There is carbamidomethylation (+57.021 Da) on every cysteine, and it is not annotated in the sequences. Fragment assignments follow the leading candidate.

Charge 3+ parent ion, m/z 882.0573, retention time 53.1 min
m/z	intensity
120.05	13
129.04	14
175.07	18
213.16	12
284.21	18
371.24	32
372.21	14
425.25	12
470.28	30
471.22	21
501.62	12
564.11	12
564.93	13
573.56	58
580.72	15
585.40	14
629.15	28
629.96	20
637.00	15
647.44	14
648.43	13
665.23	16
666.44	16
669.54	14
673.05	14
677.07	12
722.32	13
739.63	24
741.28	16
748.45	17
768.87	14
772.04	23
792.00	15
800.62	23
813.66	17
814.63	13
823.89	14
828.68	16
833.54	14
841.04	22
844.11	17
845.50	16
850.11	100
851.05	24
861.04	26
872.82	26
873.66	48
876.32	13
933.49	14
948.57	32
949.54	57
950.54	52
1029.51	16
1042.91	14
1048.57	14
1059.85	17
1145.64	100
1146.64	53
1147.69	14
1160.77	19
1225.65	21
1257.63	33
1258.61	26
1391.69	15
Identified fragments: y10 (1145.64), y10^2+ (573.56), y10 M+1 (1146.64), b10 (1257.63), b6^2+ (371.24), b10 M+1 (1258.61), y2 (284.21), y6 (748.45), b8 (1029.51), b6 (741.28), b21^3+ (833.54), y5 (647.44), y8 (933.49), y9 (1048.57), prec-H2O^3+ (876.32), b11-H2O^2+ (677.07)
Top hit: ADEM[+15.9949]YDKCIDLEPDNATTYVHK
Chance of being right: 0.90
Mods: oxidation on M4 | Calculated monoisotopic mass: 2643.1469 Da | Intensity explained: 31% | Bonds covered: 10 of 21 | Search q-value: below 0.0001 | Order not fixed by the main ion series: A1-D6, K7-C8, I9-D10, L11-E12, N15-A16, T18-V20

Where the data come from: The peptides result from digestion with trypsin. Analysis was carried out on Orbitrap Eclipse. MS2 resolution: low (0.5 m/z tolerance).